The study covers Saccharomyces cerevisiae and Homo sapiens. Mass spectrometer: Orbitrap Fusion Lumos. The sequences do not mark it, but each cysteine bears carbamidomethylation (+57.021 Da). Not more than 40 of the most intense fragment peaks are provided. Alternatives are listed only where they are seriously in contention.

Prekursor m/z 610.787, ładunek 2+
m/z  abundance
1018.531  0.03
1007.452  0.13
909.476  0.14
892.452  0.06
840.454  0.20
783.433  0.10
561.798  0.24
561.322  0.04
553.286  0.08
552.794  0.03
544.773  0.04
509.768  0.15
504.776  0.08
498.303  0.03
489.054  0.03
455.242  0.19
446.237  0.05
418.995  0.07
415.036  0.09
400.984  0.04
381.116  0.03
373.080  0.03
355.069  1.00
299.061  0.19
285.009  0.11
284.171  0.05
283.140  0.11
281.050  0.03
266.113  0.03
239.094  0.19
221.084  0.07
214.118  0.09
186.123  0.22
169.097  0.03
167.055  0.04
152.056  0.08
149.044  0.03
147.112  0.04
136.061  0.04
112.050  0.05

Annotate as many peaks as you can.
561.798	p-H3PO4++
186.123	a2+
840.454	y8+
455.242	y9-H3PO4++
909.476	y9-H3PO4+
1007.452	y9+
283.140	b3-H3PO4+
783.433	y7+
214.118	b2+
504.776	y10-H3PO4++
284.171	y2+
147.112	y1+
381.116	b3+
498.303	y4+

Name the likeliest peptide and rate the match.
NVS(+79.97)GPSTTLHK
How sure: 99%